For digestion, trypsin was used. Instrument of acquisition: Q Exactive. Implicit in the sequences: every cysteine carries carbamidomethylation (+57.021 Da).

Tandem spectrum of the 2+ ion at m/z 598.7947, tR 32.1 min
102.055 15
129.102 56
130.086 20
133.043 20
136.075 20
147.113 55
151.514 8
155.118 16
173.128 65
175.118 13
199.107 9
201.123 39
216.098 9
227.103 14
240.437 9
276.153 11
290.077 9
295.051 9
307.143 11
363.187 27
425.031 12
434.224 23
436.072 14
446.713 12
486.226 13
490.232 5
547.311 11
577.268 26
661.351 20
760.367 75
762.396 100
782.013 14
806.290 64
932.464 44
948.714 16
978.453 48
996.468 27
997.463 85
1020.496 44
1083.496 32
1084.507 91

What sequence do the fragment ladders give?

At charge 2+, a precursor m/z of 598.7947 gives a neutral mass of 1195.575 Da.

y series, C-terminal end first, starting from the mass of water plus a proton (19.018):
y1 147.113: +128.095 = K
y2 276.153: +129.040 = E
y3 363.187: +87.034 = S
y4 434.224: +71.037 = A
y5 547.311: +113.087 = L/I
y6 661.351: +114.040 = N
y7 762.396: +101.045 = T
y9 996.468: +234.072 = perhaps M(+15.99) + S (order unknown)
y10 1083.496: +87.028 = S
Beyond the last y ion, up to the whole peptide (MH+): 113.09 = L/I

That gives LS{234.072}TNLASEK; these steps do not settle the rest. I and L are not distinguished.

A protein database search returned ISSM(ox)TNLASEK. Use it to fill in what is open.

Gap 234.072 -> SM(ox) (234.067)
The peptide's calculated mass is 1195.575 Da.

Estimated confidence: confident, 99%
Assignments: 102.055 (immonium E) | 129.102 (y1-H2O) | 130.086 (y1-NH3) | 147.113 (y1) | 173.128 (a2) | 201.123 (b2) | 216.098 (int(TN)) | 276.153 (y2) | 363.187 (y3) | 434.224 (y4) | 446.713 (y8-NH3^2) | 547.311 (y5) | 661.351 (y6) | 762.396 (y7) | 932.464 (y9-CH4SO) | 978.453 (y9-H2O) | 996.468 (y9) | 1083.496 (y10)